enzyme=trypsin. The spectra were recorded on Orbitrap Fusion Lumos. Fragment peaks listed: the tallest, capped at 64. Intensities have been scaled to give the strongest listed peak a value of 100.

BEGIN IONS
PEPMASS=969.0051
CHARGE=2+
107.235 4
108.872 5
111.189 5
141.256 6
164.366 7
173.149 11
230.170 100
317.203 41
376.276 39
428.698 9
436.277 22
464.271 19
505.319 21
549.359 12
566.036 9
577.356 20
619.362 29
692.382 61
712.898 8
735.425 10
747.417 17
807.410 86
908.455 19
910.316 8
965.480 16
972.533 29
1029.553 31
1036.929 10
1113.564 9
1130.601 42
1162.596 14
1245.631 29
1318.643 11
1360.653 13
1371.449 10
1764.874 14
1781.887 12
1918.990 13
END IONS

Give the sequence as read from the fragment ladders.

The precursor at m/z 969.0051 with charge 2+ has a neutral mass of 1935.996 Da.

y ladder, starting at 19.018 for water plus a proton, read from the C-terminus:
y1 376.276: +357.258 = K(+229.16)
y2 505.319: +129.043 = E
y3 619.362: +114.043 = N
y4 747.417: +128.055 = Q
y6 972.533: +225.116 = possibly P + Q (order not shown)
y7 1029.553: +57.020 = G
y8 1130.601: +101.048 = T
y9 1245.631: +115.030 = D
y10 1360.653: +115.022 = D
Beyond the last y ion, up to the whole peptide (MH+): 576.35 = an unresolved gap

We read the b series from the N-terminus, starting from a proton (1.007):
b1 317.203: +316.196 = S with the terminal +229.16
b2 464.271: +147.068 = F
b3 577.356: +113.085 = L/I
b4 692.382: +115.026 = D
b5 807.410: +115.028 = D
b6 908.455: +101.045 = T
b7 965.480: +57.025 = G
b ion 1318.643: +353.163 = an unresolved gap
From the end of the b ladder to the whole peptide (MH+, less water): 600.35 = an unresolved gap

That gives (tmt)-SFLDDTG(225.116 Da)QNEK(tmt); these steps do not settle the rest. L is written for L/I.

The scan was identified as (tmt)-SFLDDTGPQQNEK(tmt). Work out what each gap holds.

The gap of 225.116 is PQ, calculated 225.111.
Peptide mass: 1935.994 Da (calculated).

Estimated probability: 99%
Labelled peaks: {"y1": 376.276, "y2": 505.319, "y3": 619.362, "y4": 747.417, "y6": 972.533, "y7": 1029.553, "y8": 1130.601, "y9": 1245.631, "y10": 1360.653, "b1": 317.203, "b2": 464.271, "b3": 577.356, "b4": 692.382, "b5": 807.410, "b6": 908.455, "b7": 965.480, "b10": 1318.643, "a2": 436.277, "a3": 549.359, "whole tag": 230.170}